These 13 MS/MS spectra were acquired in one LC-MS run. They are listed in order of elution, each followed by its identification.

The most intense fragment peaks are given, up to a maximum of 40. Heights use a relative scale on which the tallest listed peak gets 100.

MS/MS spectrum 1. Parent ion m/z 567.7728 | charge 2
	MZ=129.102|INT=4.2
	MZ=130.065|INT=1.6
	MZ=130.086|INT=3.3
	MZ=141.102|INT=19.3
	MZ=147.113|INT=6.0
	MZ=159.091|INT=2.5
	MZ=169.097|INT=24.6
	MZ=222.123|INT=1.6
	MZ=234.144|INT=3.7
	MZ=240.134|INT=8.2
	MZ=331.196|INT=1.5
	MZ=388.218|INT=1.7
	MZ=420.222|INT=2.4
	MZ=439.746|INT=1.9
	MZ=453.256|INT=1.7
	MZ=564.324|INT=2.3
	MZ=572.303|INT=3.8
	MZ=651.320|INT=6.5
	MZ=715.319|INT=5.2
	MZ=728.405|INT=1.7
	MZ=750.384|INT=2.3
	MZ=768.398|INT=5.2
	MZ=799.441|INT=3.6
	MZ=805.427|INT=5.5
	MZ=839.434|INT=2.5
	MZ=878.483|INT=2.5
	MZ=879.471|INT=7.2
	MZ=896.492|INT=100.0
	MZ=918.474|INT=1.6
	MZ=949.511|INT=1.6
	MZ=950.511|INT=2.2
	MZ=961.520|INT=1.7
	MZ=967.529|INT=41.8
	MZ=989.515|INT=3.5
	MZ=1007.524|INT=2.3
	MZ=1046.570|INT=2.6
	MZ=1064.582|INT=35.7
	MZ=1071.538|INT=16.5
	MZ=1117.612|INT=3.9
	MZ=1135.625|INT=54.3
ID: RAPQM[Oxidation]DWSK
Probability correct: 0.90
Not ruled out: none found
Measured neutral mass: 1133.531 Da
Matched peaks: 651.320: b6-CH4SO; 147.113: y1; 715.319: b6; 129.102: y1-H2O; 234.144: y2; 130.086: y1-NH3; 159.091: imm. W; 420.222: y3; 453.256: b4

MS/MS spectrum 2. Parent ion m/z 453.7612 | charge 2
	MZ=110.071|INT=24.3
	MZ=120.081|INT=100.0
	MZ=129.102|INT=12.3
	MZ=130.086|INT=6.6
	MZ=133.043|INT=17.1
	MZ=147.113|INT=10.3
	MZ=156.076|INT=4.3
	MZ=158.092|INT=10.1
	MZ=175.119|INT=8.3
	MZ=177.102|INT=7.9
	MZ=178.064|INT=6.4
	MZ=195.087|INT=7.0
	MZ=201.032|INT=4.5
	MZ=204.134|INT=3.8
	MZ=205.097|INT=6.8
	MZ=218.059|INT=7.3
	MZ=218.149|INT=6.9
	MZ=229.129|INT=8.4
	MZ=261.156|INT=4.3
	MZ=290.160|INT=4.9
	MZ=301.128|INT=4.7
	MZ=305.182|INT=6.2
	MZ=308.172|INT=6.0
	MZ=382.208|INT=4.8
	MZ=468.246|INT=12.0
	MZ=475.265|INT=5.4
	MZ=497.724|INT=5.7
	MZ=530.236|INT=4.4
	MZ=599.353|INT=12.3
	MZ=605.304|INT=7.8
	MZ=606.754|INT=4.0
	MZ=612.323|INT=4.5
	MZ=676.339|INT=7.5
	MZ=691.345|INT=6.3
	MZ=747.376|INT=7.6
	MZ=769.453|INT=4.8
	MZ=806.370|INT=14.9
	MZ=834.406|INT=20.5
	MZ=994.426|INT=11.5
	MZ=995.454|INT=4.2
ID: HGIPLQGGK
Probability correct: 0.99
Not ruled out: none found
Measured neutral mass: 905.508 Da
Matched peaks: 110.071: imm. H; 129.102: y1-H2O; 599.353: y6; 147.113: y1; 195.087: b2; 130.086: y1-NH3; 308.172: b3; 290.160: b3-H2O; 769.453: y8; 261.156: y3; 204.134: y2

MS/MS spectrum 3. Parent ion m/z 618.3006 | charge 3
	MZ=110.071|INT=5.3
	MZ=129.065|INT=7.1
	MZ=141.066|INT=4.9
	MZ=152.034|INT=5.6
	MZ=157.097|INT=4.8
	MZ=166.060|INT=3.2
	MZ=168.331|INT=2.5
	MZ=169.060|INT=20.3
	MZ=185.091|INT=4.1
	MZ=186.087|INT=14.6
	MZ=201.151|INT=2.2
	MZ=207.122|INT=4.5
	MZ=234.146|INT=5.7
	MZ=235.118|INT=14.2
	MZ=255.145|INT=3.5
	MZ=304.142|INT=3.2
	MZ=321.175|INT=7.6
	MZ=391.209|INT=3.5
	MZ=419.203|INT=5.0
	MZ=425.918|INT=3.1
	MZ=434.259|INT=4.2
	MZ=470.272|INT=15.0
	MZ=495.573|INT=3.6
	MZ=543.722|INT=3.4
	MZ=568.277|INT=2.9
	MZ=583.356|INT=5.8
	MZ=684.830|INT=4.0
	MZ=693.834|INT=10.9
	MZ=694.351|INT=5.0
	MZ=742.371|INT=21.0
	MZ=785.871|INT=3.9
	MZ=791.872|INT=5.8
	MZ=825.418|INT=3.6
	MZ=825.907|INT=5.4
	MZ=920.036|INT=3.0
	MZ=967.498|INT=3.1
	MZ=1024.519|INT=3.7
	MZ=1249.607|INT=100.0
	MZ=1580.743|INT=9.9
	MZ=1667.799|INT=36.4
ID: GQPSPHPQGSHC[Carbamidomethyl]LPTPR
Probability correct: 0.99
Not ruled out: none found
Measured neutral mass: 1851.880 Da
Matched peaks: 1249.607: y11; 1667.799: y15; 742.371: y13++; 169.060: b2-NH3; 470.272: y4; 186.087: b2; 235.118: int PH; 693.834: y12++; 583.356: y5; 825.907: y15-NH3++; 110.071: imm. H; 419.203: int PSPH; 157.097: int PS-CO; 207.122: int PH-CO; 185.091: int PS; 684.830: y12-H2O++; 785.871: y14++; 1024.519: y9; 825.418: y15-H2O++; 255.145: a3; 568.277: y10-NH3++

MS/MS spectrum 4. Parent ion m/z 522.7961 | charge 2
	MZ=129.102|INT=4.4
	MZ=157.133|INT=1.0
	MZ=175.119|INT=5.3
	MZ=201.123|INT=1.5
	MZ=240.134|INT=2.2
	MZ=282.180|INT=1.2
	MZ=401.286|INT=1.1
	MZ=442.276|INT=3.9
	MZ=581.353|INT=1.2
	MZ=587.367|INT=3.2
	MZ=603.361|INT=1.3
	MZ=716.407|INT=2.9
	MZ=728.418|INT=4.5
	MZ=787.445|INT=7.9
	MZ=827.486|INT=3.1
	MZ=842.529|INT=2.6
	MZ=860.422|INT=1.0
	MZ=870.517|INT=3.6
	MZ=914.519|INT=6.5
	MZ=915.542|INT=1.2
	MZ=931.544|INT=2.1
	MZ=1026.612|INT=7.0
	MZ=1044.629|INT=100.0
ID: EKAEWLLR
Probability correct: 0.90
Not ruled out: none found
Measured neutral mass: 1043.578 Da
Matched peaks: 787.445: y6; 175.119: y1; 587.367: y4; 716.407: y5; 240.134: b2-H2O; 915.542: y7; 401.286: y3

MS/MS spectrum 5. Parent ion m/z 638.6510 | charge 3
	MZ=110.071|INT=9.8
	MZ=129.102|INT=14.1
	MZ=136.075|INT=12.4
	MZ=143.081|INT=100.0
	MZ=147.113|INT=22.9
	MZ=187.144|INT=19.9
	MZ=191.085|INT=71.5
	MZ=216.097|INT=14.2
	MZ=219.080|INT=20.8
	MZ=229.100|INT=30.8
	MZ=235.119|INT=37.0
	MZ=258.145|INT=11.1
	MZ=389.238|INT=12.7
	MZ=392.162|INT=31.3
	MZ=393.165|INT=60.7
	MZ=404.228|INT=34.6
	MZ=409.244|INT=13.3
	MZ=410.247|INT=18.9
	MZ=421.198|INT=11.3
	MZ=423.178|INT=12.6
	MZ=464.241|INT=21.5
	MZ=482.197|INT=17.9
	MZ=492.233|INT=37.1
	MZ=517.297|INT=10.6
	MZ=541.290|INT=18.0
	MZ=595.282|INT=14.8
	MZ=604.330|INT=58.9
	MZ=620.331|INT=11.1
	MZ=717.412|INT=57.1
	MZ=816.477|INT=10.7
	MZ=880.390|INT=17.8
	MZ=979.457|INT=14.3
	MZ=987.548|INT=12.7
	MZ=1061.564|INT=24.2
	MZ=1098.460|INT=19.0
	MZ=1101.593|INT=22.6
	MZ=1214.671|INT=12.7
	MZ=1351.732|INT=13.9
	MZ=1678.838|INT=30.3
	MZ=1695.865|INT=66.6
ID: SMSQEHLNGNVLSQLEK
Probability correct: 0.99
Not ruled out: none found
Measured neutral mass: 1912.931 Da
Matched peaks: 191.085: a2; 1695.865: y15; 604.330: y5; 717.412: y6; 1678.838: y15-NH3; 147.113: y1; 1101.593: y10; 219.080: b2; 1098.460: b10; 482.197: int SQEH; 216.097: int SQ; 129.102: y1-H2O; 1351.732: y12; 987.548: y9; 1214.671: y11; 389.238: y3; 258.145: y2-H2O; 816.477: y7; 517.297: y4; 110.071: imm. H

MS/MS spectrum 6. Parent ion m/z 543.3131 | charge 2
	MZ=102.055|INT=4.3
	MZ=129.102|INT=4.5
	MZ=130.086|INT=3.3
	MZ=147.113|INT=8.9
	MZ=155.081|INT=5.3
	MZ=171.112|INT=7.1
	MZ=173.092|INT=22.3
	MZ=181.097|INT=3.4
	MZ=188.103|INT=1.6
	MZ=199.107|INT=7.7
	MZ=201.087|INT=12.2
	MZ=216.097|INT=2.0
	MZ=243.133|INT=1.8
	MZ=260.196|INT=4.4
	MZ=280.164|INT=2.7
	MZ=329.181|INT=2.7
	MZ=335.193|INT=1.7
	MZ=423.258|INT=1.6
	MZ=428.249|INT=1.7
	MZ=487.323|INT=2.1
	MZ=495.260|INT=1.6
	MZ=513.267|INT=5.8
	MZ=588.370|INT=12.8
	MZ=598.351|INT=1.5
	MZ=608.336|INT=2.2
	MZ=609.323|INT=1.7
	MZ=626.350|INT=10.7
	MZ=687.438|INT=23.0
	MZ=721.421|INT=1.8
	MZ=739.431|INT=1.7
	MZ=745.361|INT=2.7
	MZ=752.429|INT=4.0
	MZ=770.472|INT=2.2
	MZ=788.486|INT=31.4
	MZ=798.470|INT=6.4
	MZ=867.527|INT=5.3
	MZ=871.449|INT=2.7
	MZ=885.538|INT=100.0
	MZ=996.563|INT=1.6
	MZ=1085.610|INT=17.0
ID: AEPTVTNILK
Probability correct: 0.99
Not ruled out: none found
Measured neutral mass: 1084.612 Da
Matched peaks: 885.538: y8; 788.486: y7; 687.438: y6; 173.092: a2; 1085.610: prec; 588.370: y5; 201.087: b2; 626.350: int PTVTNI; 147.113: y1; 199.107: int PT; 171.112: int PT-CO; 513.267: int PTVTN; 867.527: y8-H2O; 129.102: y1-H2O; 260.196: y2; 102.055: imm. E; 181.097: int PT-H2O; 130.086: y1-NH3; 329.181: int TNI; 770.472: y7-H2O; 487.323: y4; 216.097: int TN; 428.249: int VTNI; 996.563: y9-H2O; 188.103: int TN-CO

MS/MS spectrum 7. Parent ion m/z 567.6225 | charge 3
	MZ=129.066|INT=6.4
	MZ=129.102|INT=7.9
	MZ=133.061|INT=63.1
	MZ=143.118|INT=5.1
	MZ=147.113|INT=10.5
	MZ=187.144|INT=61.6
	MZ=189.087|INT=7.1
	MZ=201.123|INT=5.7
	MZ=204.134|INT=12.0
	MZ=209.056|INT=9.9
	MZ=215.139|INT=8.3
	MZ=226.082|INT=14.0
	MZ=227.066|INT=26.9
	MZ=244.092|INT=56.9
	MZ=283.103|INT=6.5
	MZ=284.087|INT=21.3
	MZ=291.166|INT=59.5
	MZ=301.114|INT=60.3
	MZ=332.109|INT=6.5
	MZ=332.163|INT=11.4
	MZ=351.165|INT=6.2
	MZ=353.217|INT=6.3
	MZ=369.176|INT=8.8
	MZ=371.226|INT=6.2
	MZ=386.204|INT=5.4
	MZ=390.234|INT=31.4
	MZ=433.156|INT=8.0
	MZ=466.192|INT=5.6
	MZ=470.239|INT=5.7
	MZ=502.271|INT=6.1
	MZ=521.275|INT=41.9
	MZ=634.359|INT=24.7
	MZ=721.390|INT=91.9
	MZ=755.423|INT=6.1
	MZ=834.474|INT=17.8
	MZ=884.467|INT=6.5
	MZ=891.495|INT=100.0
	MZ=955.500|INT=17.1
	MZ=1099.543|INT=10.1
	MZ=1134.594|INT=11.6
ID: TITSEDVAEMHNILK
Probability correct: 0.90
Not ruled out: none found
Measured neutral mass: 1699.846 Da
Matched peaks: 187.144: y3++; 955.500: y8; 147.113: y1; 215.139: b2; 129.102: y1-H2O; 884.467: y7; 755.423: y6

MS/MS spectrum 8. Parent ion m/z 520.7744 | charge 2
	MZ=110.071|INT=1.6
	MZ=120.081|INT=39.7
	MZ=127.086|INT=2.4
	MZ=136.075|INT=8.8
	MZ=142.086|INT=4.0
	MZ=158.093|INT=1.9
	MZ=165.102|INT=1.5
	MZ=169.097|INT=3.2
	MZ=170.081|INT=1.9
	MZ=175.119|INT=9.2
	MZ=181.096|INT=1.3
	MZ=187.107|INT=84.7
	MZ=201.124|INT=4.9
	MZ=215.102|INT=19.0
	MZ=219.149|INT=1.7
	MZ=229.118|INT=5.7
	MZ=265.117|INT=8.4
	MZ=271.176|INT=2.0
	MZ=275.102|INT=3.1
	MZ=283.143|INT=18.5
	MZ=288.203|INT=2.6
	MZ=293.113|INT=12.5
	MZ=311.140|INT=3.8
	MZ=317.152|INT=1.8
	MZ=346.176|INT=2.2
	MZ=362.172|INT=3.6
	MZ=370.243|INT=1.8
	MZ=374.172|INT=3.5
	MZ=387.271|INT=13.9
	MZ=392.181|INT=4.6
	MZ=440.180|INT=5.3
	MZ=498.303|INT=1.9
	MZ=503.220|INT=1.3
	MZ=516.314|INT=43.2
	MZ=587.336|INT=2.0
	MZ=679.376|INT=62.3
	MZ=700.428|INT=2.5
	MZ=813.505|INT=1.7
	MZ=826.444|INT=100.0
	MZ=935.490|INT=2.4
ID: DVFYEVLR
Probability correct: 0.99
Not ruled out: none found
Measured neutral mass: 1039.534 Da
Matched peaks: 826.444: y6; 187.107: a2; 679.376: y5; 516.314: y4; 120.081: imm. F; 215.102: b2; 283.143: int FY-CO; 387.271: y3; 293.113: int YE; 175.119: y1; 136.075: imm. Y; 265.117: int YE-CO; 229.118: int EV; 440.180: int FYE; 201.124: int EV-CO; 392.181: int YEV; 311.140: int FY; 362.172: b3; 374.172: int YEV-H2O; 275.102: int YE-H2O; 288.203: y2; 271.176: y2-NH3; 158.093: y1-NH3; 498.303: y4-H2O; 370.243: y3-NH3

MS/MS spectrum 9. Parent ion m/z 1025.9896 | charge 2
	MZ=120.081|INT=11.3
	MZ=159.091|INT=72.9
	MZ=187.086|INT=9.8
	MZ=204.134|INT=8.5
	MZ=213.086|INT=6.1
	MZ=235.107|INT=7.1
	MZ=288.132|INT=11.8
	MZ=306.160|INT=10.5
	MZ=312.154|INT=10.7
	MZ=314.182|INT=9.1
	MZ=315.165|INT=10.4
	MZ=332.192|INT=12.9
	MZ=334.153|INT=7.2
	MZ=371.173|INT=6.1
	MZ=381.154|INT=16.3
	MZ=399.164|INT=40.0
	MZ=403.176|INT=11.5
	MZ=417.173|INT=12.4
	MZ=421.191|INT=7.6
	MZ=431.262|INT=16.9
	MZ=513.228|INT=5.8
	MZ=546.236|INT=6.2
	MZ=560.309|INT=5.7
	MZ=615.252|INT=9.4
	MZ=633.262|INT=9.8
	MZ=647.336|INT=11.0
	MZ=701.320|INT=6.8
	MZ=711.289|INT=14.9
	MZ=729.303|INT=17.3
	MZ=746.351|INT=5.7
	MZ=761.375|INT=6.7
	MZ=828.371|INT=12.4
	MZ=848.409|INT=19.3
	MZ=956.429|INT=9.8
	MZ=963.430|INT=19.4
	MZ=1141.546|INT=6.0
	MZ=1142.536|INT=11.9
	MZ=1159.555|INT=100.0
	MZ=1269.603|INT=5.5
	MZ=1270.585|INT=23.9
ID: ETWFSLQPVDSNSEVQGK
Probability correct: 0.99
Not ruled out: none found
Measured neutral mass: 2049.965 Da
Matched peaks: 1159.555: y11; 159.091: imm. W; 399.164: b3-H2O; 1270.585: y12-NH3; 963.430: y9; 848.409: y8; 431.262: y4; 332.192: y3; 417.173: b3; 1142.536: y11-NH3; 288.132: int TW; 120.081: imm. F; 647.336: y6; 312.154: int PVD; 306.160: int WF-CO; 315.165: y3-NH3; 633.262: b5-H2O; 314.182: y3-H2O; 204.134: y2; 334.153: int WF; 235.107: int FS; 761.375: y7; 546.236: b4-H2O; 213.086: b2-H2O; 1141.546: y11-H2O; 513.228: int PVDSN; 746.351: b6-H2O; 560.309: y5; 1269.603: y12-H2O

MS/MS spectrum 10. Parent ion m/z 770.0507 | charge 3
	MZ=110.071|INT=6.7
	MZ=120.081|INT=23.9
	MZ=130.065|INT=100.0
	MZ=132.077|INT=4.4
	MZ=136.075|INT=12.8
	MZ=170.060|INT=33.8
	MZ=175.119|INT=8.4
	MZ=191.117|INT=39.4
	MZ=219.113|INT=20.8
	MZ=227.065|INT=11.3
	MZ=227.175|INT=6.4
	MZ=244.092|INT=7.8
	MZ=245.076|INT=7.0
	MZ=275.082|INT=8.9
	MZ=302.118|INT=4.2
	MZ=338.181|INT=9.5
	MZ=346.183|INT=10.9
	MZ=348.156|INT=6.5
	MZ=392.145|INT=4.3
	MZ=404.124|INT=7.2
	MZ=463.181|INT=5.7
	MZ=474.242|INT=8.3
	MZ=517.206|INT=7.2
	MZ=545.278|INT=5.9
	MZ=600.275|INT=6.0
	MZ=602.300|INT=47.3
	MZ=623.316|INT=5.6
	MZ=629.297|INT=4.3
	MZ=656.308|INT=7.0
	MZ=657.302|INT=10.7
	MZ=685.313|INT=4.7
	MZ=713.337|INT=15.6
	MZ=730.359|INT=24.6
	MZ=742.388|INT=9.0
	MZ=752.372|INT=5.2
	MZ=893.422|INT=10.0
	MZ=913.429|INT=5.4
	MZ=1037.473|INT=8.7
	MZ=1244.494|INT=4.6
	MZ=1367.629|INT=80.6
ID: NC[Carbamidomethyl]ELLLVVPEEVEAHQSWR
Probability correct: 0.90
Not ruled out: none found
Measured neutral mass: 2307.130 Da
Matched peaks: 1367.629: y11; 713.337: y5; 275.082: b2; 175.119: y1; 517.206: b4; 404.124: b3; 110.071: imm. H; 913.429: y7

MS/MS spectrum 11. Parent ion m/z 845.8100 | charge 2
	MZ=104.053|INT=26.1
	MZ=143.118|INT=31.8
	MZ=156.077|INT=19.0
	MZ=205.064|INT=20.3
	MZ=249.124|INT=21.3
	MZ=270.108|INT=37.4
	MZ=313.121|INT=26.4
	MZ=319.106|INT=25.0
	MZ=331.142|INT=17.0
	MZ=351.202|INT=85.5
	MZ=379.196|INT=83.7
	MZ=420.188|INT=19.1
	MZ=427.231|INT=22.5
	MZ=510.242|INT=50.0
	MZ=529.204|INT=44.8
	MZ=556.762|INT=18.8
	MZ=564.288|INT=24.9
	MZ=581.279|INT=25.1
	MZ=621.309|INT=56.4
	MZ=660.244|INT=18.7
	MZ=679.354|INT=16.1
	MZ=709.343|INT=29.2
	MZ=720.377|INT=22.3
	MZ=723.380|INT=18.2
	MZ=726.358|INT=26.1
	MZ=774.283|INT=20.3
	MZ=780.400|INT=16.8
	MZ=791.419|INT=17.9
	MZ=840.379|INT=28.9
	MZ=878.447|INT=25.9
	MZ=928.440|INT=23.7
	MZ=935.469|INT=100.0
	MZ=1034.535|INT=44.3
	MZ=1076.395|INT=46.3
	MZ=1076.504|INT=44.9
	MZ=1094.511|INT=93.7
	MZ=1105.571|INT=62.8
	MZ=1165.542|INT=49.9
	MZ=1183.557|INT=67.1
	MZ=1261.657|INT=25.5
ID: DPGMGAMGGMGGGMGGGM[Oxidation]F
Probability correct: 0.85
Not ruled out: anything else (prob. 0.15)
Measured neutral mass: 1689.605 Da
Matched peaks: 1076.395: b13; 529.204: b6; 270.108: b3; 313.121: y2; 104.053: imm. M; 249.124: y2-CH4SO; 774.283: b9; 420.188: y5-CH4SO; 660.244: b7

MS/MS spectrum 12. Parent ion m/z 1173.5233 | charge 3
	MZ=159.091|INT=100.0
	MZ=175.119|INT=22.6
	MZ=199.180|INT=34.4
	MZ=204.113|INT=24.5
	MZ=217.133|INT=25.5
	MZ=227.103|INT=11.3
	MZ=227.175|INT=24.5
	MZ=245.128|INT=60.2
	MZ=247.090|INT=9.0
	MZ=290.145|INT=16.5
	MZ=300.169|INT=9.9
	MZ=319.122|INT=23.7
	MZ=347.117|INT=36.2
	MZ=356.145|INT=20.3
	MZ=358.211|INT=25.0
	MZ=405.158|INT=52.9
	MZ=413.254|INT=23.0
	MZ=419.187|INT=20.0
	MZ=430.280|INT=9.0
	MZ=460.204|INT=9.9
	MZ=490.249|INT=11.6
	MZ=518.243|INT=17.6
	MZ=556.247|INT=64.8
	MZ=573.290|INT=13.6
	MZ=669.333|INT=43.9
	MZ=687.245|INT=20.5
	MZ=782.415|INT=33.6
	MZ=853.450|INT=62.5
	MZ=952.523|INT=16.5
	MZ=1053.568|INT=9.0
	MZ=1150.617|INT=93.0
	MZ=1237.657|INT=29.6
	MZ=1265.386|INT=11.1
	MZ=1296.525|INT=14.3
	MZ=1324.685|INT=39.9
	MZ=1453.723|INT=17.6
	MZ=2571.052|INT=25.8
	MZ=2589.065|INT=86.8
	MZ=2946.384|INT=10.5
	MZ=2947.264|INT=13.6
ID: IIWC[Carbamidomethyl]PFIPEESEDC[Carbamidomethyl]C[Carbamidomethyl]EESSPTVALLHEDR
Probability correct: 0.99
Not ruled out: none found
Measured neutral mass: 3517.548 Da
Matched peaks: 159.091: imm. W; 1150.617: y10; 2589.065: y22; 556.247: y4; 853.450: y7; 245.128: int PF; 405.158: int C[Carbamidomethyl]PF; 669.333: y5; 1324.685: y12; 347.117: int WC[Carbamidomethyl]; 199.180: a2; 782.415: y6; 1237.657: y11; 2571.052: y22-H2O; 217.133: int PF-CO; 358.211: int PFI; 227.175: b2; 319.122: int WC[Carbamidomethyl]-CO; 413.254: b3; 175.119: y1; 687.245: int PEESED; 356.145: int PEE; 419.187: y3; 1453.723: y13; 518.243: int C[Carbamidomethyl]PFI; 290.145: y2; 952.523: y8; 573.290: b4; 227.103: int PE; 300.169: int IW; 1053.568: y9

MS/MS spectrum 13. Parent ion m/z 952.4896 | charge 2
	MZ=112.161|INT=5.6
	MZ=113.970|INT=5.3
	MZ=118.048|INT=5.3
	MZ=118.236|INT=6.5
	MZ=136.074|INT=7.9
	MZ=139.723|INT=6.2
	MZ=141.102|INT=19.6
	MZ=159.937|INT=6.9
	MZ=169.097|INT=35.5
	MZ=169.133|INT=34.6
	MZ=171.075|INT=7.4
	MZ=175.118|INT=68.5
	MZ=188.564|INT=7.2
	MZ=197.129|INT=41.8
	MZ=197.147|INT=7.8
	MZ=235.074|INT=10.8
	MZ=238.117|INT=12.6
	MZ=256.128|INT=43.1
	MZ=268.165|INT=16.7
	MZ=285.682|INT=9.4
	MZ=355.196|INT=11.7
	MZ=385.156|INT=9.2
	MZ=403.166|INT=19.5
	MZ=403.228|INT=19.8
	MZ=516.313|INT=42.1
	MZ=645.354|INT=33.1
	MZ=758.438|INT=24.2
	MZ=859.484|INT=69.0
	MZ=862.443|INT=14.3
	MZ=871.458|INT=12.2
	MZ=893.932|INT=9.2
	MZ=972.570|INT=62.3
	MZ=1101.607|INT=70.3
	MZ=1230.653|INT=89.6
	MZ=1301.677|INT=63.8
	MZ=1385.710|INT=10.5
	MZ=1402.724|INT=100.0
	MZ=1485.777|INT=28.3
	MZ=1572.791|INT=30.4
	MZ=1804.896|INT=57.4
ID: VPASM[Oxidation]TAEELTLEILDR
Probability correct: 0.99
Not ruled out: none found
Measured neutral mass: 1902.965 Da
Matched peaks: 1402.724: y12; 1230.653: y10; 1101.607: y9; 859.484: y7; 175.118: y1; 1301.677: y11; 972.570: y8; 1804.896: y16; 256.128: int PAS; 516.313: y4; 197.129: b2; 169.097: int PA; 169.133: a2; 645.354: y5; 1485.777: y13-CH4SO; 758.438: y6; 403.228: y3; 141.102: int PA-CO; 403.166: int PASM[Oxidation]; 268.165: b3; 238.117: int PAS-H2O; 355.196: b4; 235.074: int SM[Oxidation]; 1385.710: y12-NH3

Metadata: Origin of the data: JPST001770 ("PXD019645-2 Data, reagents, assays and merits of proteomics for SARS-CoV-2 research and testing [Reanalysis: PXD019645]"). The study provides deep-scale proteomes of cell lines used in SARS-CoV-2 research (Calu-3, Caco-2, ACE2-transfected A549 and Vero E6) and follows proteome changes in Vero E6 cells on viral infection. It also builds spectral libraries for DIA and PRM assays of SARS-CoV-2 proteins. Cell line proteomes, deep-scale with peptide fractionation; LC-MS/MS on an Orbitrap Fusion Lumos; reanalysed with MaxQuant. Peptides were produced with trypsin as the protease. Acquisition instrument: Orbitrap Fusion Lumos.